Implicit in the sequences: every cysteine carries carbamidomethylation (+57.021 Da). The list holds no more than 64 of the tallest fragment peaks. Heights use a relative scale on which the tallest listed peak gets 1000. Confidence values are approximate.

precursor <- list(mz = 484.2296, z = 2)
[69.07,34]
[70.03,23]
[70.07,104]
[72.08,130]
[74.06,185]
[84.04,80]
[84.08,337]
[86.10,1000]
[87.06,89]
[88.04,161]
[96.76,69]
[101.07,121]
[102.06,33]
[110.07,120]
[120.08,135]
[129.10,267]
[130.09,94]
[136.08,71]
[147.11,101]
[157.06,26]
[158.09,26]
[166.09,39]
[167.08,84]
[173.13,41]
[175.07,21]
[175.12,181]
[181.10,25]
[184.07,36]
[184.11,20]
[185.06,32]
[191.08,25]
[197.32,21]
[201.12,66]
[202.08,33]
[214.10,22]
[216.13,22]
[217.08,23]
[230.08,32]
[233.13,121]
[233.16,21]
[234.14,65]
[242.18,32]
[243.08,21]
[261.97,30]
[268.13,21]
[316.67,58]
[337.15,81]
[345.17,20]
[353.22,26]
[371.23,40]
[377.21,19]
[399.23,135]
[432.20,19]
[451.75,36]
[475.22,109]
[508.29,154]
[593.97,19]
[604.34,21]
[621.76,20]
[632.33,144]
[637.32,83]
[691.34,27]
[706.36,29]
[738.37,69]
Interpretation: NDTEGYIR [0.90]
Chemical formula: C40H62N12O16 | Monoisotopic mass: 966.4407 Da | Backbone bonds with an ion: 4 of 7 | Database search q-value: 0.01 | Protein: Lupus La protein (TRIADDRAFT_54211, B3RRE9) | Position in protein: 242-249 | Neutral mass: 966.445 Da
Assignments:
175.12: y1
508.29: y4
637.32: y5
738.37: y6
230.08: b2
158.09: y1-NH3
87.06: a1
202.08: a2
74.06: imm(T)
84.04: imm(E-H2O)
86.10: imm(L/I)
88.04: imm(D)
102.06: imm(E)
136.08: imm(Y)

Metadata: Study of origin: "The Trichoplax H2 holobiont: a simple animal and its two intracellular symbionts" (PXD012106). The analysed material came from Trichoplax sp. H2. Recorded for this sample: material: whole animals. Cleavage enzyme: trypsin. How were the spectra acquired? On Q Exactive, using HCD.